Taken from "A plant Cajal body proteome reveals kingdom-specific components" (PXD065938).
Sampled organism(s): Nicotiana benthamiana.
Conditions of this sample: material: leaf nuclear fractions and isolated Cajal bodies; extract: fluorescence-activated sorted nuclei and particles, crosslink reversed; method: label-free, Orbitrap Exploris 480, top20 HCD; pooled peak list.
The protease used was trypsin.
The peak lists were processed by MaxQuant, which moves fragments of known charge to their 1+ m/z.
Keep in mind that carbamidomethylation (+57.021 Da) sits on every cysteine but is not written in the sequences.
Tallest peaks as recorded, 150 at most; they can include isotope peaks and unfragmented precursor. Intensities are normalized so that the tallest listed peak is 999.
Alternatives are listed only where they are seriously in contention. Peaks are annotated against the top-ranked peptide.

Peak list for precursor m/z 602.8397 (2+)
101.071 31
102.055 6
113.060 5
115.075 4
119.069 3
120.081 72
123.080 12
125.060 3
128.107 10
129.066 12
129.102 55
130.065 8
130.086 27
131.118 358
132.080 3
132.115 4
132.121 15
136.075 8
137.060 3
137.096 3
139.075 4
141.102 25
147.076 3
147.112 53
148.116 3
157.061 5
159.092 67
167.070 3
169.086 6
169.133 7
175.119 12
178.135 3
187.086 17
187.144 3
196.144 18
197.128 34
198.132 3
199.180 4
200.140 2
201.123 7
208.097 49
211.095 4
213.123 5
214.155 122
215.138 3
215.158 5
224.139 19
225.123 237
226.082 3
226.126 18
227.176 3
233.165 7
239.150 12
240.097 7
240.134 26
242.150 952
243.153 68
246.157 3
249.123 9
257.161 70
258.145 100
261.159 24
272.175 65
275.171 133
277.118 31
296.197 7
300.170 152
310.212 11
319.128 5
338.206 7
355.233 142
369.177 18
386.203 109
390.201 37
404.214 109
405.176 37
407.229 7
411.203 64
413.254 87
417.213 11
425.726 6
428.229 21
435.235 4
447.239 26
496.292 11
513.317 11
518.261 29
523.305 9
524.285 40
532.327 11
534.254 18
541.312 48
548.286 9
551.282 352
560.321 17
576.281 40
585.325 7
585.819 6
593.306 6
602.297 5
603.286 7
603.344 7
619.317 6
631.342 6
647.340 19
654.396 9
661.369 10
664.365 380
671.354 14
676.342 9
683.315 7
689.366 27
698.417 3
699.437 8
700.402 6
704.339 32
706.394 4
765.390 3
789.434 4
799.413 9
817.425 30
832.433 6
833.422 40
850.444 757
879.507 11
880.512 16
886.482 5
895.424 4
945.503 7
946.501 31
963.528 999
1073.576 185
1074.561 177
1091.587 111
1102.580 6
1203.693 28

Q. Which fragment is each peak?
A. immonium Q (101.07), immonium E (102.06), immonium F (120.08), y1-H2O (129.10), y1-NH3 (130.09), y1 (147.11), y1 iso1 (148.12), immonium W (159.09), a2 (214.16), a2 iso1 (215.16), b2-H2O (224.14), b2-NH3 (225.12), b2-NH3 iso1 (226.13), int(LF-CO) (233.17), b2 (242.15), b2 iso1 (243.15), int(FE-CO) (249.12), y2-H2O (257.16), y2-NH3 (258.15), int(LF) (261.16), int(IW-CO) (272.18), y2 (275.17), int(FE) (277.12), int(IW) (300.17), b3-NH3 (338.21), b3 (355.23), y3-H2O (386.20), int(LFE) (390.20), y3 (404.21), int(FEQ) (405.18), int(IWL) (413.25), y6-NH3(2+) (417.21), y6(2+) (425.73), int(QIW) (428.23), int(WLF) (447.24), a4 (513.32), int(LFEQ) (518.26), b4-H2O (523.31), b4-NH3 (524.29), y4-NH3 (534.25), b4 (541.31), y4 (551.28), int(IWLF) (560.32), int(WLFE) (576.28), y5-NH3 (647.34), b5 (654.40), y5 (664.37), y6-H2O (832.43), y6-NH3 (833.42), y6 (850.44), y7-NH3 (946.50), y7 (963.53), y8-H2O (1073.58), y8-NH3 (1074.56), y8 (1091.59)

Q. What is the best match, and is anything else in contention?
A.
* IQIWLFEQK: 0.99

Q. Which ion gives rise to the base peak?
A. That's y7 at m/z 963.528, in other words the last 7 residues (IWLFEQK), charge 1+.